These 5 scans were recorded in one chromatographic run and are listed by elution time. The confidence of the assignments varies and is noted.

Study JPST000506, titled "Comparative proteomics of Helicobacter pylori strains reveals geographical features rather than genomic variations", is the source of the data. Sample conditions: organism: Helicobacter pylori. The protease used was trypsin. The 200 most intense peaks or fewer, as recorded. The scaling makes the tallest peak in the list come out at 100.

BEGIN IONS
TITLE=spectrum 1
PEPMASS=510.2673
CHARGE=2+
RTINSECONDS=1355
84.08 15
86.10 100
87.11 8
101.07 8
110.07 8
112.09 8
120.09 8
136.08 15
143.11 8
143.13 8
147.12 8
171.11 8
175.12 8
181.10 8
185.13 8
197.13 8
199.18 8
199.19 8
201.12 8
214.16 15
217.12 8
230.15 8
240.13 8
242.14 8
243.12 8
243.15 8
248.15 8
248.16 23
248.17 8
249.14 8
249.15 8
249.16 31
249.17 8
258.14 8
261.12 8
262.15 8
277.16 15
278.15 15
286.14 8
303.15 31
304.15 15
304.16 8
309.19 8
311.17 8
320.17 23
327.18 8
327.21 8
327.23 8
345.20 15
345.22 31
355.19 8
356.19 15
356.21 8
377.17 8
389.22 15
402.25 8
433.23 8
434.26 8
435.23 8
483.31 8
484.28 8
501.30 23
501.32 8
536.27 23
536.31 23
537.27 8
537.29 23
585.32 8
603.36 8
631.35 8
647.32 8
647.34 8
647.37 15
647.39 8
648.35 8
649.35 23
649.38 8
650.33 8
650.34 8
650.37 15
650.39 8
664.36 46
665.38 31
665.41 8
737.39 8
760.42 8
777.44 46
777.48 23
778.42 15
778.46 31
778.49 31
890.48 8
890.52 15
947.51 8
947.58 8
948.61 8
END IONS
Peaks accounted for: nothing assigned
Candidates, best first: no reliable match
Neutral mass: 1018.520 Da

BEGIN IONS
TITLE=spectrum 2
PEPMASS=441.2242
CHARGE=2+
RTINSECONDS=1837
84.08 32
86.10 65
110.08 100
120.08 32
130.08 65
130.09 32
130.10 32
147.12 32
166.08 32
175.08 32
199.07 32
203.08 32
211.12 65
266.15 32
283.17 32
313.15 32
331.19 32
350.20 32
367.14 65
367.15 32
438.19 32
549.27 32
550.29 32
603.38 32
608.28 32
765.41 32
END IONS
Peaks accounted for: nothing assigned
Candidates, best first: not identified
Neutral mass: 880.434 Da

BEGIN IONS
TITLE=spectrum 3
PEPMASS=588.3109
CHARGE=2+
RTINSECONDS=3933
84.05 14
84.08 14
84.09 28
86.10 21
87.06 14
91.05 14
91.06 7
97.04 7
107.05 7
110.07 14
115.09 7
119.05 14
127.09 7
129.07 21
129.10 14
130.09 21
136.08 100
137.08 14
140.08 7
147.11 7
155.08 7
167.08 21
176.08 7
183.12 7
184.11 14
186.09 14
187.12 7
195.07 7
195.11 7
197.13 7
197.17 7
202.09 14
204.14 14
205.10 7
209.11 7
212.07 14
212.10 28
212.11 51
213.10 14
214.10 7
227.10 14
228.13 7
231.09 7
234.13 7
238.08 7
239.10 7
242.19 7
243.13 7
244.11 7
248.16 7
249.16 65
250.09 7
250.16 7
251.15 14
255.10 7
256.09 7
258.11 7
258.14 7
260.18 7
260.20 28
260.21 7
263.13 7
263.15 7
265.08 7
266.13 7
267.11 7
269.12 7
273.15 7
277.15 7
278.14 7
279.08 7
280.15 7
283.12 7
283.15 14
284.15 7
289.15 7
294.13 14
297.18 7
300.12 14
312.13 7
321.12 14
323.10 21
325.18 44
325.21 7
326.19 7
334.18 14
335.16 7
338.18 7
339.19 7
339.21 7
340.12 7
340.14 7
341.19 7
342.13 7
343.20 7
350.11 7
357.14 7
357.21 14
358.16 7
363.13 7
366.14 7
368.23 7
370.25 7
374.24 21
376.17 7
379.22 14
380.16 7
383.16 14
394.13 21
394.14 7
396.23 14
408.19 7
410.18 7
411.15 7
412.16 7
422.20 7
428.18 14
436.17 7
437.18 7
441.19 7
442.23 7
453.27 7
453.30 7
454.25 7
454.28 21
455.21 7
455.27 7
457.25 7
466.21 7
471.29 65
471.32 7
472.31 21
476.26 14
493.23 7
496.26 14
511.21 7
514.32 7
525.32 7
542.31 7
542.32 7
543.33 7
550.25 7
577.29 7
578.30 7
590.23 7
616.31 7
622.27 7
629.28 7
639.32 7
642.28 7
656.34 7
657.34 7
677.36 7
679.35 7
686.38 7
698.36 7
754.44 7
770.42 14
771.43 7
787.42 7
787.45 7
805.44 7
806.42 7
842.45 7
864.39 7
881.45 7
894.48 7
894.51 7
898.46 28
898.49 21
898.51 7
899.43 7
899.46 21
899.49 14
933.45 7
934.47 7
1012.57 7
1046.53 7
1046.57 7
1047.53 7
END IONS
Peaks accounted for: nothing assigned
Candidates, best first: none found
Neutral mass: 1174.607 Da

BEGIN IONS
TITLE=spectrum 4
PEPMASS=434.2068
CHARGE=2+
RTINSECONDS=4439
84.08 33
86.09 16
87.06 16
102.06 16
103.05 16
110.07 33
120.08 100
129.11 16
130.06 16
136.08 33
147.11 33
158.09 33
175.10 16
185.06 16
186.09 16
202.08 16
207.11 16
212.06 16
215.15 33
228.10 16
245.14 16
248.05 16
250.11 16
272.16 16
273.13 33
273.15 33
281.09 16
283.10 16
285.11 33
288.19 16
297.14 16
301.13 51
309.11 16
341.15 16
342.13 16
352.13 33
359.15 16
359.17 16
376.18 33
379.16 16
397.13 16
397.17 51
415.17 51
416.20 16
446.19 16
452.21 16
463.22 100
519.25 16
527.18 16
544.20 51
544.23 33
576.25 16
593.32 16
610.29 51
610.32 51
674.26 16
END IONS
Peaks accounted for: nothing assigned
Candidates, best first: unassigned
Neutral mass: 866.399 Da

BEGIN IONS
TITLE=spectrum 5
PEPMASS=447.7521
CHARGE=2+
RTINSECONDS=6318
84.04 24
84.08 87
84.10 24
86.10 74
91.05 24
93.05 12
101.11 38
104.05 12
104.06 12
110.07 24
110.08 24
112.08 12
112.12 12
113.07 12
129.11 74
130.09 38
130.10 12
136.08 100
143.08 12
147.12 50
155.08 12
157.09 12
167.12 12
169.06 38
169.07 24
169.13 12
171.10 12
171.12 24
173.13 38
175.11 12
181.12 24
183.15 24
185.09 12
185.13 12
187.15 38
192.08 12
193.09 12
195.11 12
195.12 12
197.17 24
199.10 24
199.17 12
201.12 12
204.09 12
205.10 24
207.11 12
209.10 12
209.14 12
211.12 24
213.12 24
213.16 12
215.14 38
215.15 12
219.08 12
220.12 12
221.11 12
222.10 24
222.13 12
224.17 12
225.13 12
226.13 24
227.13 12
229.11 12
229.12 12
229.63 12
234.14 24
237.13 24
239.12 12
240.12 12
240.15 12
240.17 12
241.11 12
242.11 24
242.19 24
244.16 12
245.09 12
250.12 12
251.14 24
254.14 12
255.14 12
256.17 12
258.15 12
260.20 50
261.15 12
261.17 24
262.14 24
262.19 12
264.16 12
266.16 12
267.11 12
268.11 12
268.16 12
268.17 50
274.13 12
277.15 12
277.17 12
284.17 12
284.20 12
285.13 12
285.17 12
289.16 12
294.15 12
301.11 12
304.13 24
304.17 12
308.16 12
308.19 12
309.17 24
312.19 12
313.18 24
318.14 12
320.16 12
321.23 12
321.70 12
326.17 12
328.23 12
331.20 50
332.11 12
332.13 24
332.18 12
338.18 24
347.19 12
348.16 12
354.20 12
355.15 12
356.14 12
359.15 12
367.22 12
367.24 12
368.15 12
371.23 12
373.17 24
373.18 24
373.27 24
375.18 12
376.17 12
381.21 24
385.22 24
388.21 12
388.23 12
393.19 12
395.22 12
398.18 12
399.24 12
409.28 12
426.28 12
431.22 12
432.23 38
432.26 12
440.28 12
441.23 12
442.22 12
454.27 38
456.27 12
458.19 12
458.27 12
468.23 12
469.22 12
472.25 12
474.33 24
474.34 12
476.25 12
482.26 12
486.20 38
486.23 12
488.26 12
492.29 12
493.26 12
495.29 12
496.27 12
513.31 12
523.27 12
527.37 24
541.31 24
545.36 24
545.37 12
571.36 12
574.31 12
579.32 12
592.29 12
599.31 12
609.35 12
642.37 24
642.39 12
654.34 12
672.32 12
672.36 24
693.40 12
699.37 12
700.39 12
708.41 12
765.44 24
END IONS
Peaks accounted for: 147.12 y1 +K, 260.20 y2 +L, 373.27 y3 +L, 474.33 y4 +T, 545.36 y5 +A, 708.41 y6 +Y, 765.44 y7 +G, 130.09 y1-NH3, 527.37 y5-H2O, 169.06 b2-H2O, 332.13 b3-H2O, 84.04 Imm-E-H2O, 136.08 Imm-Y
Candidates, best first:
- EGYATLLK (prob. 0.50)
- EGYATLIK (prob. 0.45)
Neutral mass: 893.490 Da